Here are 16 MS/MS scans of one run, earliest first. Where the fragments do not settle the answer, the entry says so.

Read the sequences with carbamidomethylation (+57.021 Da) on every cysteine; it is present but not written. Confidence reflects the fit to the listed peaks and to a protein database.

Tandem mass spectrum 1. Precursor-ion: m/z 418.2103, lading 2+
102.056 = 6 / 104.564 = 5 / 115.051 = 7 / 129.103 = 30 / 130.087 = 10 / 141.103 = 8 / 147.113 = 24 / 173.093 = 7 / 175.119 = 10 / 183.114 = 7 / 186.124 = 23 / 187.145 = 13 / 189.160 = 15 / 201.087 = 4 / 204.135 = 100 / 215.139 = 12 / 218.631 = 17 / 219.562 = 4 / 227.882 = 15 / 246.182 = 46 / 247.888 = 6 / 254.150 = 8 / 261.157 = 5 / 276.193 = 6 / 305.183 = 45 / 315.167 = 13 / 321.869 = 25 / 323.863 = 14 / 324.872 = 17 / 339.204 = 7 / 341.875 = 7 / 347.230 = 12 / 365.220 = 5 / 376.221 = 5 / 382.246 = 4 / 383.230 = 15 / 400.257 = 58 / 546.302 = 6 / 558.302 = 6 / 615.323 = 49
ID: unassigned

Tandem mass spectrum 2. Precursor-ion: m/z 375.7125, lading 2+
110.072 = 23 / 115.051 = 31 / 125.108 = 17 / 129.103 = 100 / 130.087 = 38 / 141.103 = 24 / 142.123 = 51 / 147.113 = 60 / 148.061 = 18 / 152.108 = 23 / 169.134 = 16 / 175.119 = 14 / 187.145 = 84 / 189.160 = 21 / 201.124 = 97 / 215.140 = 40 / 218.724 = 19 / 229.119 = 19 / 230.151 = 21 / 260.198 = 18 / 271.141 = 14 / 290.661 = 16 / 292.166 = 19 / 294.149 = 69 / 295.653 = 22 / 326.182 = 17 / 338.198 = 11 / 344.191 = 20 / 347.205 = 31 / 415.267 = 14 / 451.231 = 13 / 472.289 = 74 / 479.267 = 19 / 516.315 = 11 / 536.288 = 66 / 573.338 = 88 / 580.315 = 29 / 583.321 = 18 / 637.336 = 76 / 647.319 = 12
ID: KGASM(+15.99)LK [low]; else LTANGFK [very low]
Ions assigned (first sequence): {"y1": 147.113, "y2": 260.198, "b4": 344.191, "y1-18": 129.103, "y1-17": 130.087, "b4-18": 326.182, "b6-17^2+": 294.149}

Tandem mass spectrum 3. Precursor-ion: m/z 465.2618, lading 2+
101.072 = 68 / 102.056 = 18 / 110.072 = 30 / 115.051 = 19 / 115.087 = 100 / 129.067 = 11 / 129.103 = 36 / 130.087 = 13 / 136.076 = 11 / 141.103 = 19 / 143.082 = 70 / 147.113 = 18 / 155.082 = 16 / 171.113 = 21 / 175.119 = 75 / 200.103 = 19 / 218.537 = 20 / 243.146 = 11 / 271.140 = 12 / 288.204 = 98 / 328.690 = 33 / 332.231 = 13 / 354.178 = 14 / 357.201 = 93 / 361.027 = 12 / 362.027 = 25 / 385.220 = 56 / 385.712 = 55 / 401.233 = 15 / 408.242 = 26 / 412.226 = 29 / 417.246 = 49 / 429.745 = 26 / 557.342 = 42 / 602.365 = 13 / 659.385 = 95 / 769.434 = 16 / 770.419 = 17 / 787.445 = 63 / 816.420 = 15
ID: AAQK(+114.04)EIR [fairly high]
Formula: C38H68N14O13
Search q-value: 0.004
Residues the ladder does not order: none
Ions assigned: {"y1": 175.119, "y2": 288.204, "y3": 417.246, "y4": 659.385, "y5": 787.445, "y6^2+": 429.745, "b2": 143.082, "b3": 271.140, "y5-18": 769.434, "y5-17": 770.419, "y5-18^2+": 385.220, "y5-17^2+": 385.712, "a2": 115.087, "a3": 243.146, "int AQ": 200.103, "imm Q": 101.072, "imm E": 102.056}

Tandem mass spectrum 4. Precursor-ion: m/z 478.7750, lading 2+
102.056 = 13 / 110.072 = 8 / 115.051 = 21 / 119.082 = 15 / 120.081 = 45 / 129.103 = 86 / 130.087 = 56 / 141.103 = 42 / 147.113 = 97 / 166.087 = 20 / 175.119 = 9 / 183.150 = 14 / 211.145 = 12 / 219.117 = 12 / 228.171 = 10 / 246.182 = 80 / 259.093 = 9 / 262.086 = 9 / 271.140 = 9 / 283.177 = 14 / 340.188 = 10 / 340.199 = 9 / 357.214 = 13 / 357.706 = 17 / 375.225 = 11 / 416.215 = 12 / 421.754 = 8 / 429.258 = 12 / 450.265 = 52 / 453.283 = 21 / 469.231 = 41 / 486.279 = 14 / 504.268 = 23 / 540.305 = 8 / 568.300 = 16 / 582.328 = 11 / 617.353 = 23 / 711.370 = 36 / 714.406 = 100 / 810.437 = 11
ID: K(+114.04)PIEEVK [fairly high]
Formula: C42H73N11O14
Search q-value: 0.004
Residues the ladder does not order: none
Ions assigned: {"y1": 147.113, "y2": 246.182, "y3": 375.225, "y4": 504.268, "y5": 617.353, "y6": 714.406, "y6^2+": 357.706, "b2": 340.199, "b3": 453.283, "b4": 582.328, "b5": 711.370, "b6": 810.437, "y1-18": 129.103, "y1-17": 130.087, "y2-18": 228.171, "y3-18": 357.214, "int PI-28": 183.150, "int PI": 211.145, "int EE": 259.093, "int PIE": 340.188, "int PIEE": 469.231, "int PIEEV": 568.300, "imm E": 102.056}

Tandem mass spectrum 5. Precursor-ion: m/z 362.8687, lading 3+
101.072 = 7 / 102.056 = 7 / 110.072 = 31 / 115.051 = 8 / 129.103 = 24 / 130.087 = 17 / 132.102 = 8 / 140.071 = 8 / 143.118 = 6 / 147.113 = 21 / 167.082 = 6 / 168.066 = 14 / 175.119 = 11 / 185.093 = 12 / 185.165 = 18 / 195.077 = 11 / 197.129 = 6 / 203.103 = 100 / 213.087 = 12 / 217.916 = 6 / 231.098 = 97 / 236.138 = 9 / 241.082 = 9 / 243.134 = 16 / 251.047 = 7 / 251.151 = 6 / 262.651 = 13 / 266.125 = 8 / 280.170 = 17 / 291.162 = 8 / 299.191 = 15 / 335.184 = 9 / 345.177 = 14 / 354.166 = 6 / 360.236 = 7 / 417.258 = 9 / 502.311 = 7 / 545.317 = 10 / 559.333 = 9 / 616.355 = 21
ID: EELVAQK(+114.04)R [medium]
Ions assigned: {"y1": 175.119, "y2": 417.258, "y3": 545.317, "y4": 616.355, "b2-18": 241.082, "b3-18": 354.166, "a1": 102.056, "a2": 231.098, "imm Q": 101.072}

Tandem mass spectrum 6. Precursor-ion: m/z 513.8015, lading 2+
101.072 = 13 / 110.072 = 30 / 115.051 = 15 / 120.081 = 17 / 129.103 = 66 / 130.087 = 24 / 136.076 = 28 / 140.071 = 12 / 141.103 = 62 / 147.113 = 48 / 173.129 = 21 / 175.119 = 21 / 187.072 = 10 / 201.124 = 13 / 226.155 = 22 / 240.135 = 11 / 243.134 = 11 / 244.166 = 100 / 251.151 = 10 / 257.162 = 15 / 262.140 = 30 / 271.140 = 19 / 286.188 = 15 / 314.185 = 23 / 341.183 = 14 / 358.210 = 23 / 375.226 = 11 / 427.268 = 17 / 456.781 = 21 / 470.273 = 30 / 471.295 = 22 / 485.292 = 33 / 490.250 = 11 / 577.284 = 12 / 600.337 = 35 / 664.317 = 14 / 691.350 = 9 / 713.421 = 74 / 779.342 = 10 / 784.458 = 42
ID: K(+114.04)VLVDNPK [medium]
Ions assigned: {"y1": 147.113, "y2": 244.166, "y3": 358.210, "y7": 784.458, "y1-18": 129.103, "y1-17": 130.087, "y2-18": 226.155, "y3-17": 341.183}

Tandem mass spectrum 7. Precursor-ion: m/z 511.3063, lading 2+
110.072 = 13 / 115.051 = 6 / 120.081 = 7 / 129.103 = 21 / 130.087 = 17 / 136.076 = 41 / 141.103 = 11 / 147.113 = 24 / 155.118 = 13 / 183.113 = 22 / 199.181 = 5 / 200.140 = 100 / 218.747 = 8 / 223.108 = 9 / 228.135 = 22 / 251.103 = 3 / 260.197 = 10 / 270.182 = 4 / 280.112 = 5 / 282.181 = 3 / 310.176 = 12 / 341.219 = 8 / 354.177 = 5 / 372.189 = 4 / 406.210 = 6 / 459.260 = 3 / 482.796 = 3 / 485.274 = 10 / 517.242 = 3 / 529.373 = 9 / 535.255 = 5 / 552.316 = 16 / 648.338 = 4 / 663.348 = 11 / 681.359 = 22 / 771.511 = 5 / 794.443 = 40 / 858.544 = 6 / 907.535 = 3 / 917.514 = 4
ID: YSK(+114.04)GLVLK [fairly high]
Formula: C47H80N12O13
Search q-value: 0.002
Residues the ladder does not order: G4-L5
Ions assigned: {"y1": 147.113, "y2": 260.197, "y5": 529.373, "y6": 771.511, "y7": 858.544, "b2": 251.103, "b5": 663.348, "y1-18": 129.103, "y1-17": 130.087, "a2": 223.108, "int GLV": 270.182, "imm Y": 136.076}

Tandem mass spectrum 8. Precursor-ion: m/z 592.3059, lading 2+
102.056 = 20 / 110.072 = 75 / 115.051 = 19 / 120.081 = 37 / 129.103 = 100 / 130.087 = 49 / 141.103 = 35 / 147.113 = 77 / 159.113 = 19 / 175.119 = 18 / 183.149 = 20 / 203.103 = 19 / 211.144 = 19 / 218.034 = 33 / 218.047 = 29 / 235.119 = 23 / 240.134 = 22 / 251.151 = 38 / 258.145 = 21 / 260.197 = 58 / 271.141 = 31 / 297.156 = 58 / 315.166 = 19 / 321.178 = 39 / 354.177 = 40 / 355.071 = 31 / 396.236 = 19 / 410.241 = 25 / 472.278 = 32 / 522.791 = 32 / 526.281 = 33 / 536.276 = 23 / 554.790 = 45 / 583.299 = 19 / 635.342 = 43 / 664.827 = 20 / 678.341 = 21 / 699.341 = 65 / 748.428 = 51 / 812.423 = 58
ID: EK(+114.04)LYM(+15.99)ELK [fairly high]
Formula: C52H86N12O17S
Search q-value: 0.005
Residues the ladder does not order: E1-K2, M5-E6
Ions assigned: {"y1": 147.113, "y2": 260.197, "y4": 536.276, "y5": 699.341, "y6": 812.423, "y1-18": 129.103, "y1-17": 130.087, "y4-64": 472.278, "y5-64": 635.342, "y6-64": 748.428, "b2-18": 354.177, "a1": 102.056, "parent-18^2+": 583.299}

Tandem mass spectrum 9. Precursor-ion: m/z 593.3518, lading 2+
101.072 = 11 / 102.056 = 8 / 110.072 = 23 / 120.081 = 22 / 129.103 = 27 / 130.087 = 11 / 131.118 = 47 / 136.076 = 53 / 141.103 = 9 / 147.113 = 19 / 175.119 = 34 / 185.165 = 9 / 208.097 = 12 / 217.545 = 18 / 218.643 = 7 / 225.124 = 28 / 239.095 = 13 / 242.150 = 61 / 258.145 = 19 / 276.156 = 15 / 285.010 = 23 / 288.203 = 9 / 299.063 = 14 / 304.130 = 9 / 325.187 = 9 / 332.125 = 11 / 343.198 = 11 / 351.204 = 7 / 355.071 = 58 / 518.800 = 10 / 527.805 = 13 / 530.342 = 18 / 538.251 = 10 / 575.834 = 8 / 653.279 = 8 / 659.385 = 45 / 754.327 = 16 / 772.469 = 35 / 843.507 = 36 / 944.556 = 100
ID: LQTAIEK(+114.04)LR [high]
Formula: C51H92N16O16
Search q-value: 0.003
Residues the ladder does not order: L1-Q2
Ions assigned: {"y1": 175.119, "y2": 288.203, "y3": 530.342, "y4": 659.385, "y5": 772.469, "y6": 843.507, "y7": 944.556, "b2": 242.150, "b3": 343.198, "y8-18^2+": 527.805, "b2-17": 225.124, "b3-18": 325.187, "imm Q": 101.072, "imm E": 102.056}

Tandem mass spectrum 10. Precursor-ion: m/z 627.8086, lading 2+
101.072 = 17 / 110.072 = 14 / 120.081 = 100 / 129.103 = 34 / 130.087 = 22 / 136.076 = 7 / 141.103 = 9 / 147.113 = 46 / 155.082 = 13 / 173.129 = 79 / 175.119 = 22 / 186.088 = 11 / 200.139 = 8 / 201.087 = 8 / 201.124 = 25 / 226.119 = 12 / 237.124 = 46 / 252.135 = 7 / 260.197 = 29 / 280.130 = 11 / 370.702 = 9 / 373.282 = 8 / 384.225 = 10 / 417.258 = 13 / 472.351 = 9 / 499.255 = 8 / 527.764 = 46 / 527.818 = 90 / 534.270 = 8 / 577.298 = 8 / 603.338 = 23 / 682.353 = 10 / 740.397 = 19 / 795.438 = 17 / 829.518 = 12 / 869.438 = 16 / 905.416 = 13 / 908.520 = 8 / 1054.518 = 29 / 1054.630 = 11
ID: K(+114.04)YQEQNIFA [low]; else AEGYTMNVEIK [very low]
Ions assigned (first sequence): {"y2": 237.124, "b3": 534.270, "b6": 905.416, "imm Q": 101.072, "imm F": 120.081, "imm Y": 136.076}

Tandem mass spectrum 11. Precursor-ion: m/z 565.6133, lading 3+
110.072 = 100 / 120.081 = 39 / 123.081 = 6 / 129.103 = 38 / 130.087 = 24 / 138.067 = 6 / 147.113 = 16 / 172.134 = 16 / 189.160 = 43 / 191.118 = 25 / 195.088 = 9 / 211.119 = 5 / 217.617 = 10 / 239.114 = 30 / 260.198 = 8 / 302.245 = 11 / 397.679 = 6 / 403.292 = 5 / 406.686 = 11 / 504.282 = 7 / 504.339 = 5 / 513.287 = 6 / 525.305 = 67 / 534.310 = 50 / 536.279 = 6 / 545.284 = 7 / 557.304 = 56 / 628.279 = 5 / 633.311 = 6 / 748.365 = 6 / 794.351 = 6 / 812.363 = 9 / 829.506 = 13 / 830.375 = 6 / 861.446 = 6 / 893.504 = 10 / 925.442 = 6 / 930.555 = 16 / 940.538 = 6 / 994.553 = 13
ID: AFGNSTEK(+114.04)LDEELK [low]
Ions assigned: {"y1": 147.113, "y2": 260.198, "y5": 633.311, "y1-18": 129.103, "y1-17": 130.087, "a2": 191.118, "imm F": 120.081}

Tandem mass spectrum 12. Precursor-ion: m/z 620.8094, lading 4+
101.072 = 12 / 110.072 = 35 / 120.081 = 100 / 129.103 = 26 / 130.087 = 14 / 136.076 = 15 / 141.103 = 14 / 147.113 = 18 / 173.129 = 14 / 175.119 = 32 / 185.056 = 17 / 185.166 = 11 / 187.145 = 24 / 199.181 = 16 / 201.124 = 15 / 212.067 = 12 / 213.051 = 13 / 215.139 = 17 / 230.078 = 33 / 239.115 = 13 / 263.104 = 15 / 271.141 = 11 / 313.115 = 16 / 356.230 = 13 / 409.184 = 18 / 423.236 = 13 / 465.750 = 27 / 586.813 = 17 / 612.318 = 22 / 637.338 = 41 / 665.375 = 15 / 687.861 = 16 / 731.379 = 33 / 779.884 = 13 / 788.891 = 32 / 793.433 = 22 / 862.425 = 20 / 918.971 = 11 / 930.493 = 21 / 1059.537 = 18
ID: unknown

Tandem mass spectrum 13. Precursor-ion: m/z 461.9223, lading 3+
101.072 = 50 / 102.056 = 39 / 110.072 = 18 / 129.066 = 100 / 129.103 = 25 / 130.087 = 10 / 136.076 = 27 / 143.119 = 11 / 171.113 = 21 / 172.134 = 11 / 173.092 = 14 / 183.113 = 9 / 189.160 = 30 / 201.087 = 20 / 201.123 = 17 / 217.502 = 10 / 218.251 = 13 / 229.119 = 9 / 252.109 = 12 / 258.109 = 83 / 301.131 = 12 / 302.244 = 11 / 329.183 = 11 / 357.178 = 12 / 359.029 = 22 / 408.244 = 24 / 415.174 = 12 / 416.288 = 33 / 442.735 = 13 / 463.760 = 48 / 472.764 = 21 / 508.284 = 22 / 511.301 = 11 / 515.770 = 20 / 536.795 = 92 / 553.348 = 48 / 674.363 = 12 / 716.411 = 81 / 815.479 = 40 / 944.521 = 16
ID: not identified

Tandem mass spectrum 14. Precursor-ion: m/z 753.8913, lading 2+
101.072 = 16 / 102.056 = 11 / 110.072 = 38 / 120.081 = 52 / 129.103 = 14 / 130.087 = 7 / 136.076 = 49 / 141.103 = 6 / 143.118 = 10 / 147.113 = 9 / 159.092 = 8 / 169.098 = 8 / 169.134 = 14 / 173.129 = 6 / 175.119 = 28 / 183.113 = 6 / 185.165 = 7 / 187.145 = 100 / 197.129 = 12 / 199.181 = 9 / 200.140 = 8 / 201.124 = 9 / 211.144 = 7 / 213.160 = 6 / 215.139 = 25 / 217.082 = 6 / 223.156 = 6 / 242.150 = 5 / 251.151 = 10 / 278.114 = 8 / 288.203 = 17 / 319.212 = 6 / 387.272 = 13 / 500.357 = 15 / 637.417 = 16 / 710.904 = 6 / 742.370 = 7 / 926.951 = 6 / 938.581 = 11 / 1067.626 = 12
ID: no reliable match

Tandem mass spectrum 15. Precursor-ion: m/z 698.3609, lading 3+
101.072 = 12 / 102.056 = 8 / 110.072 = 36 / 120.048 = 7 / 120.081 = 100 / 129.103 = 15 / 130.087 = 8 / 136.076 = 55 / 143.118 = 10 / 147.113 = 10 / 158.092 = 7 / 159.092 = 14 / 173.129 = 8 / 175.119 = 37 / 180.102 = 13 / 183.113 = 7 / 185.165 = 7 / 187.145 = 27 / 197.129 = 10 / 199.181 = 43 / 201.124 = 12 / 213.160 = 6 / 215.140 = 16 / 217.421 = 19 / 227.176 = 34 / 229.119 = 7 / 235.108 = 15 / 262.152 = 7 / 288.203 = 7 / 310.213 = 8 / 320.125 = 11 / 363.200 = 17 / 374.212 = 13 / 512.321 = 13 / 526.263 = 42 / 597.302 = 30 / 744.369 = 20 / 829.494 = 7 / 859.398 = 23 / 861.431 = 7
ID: unidentified

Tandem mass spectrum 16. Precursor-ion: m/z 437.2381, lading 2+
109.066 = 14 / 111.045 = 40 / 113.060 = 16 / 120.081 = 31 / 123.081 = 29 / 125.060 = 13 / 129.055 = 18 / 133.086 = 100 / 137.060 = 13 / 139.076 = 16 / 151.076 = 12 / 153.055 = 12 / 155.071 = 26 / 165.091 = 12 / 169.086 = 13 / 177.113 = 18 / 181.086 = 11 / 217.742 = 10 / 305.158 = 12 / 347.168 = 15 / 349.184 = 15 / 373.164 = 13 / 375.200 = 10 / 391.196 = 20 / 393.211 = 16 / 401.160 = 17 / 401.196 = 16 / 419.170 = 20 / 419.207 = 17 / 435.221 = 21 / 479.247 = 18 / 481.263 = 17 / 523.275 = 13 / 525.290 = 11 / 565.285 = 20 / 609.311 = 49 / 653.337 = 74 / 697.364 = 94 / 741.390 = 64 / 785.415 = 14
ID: none found

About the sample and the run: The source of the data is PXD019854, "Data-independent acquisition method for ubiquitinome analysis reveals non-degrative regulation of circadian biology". The sample was sourced from Homo sapiens. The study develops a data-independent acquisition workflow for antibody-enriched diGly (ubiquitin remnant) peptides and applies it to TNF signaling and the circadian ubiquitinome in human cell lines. Digestion: trypsin. Fragmentation was carried out by HCD, with Q Exactive as the instrument.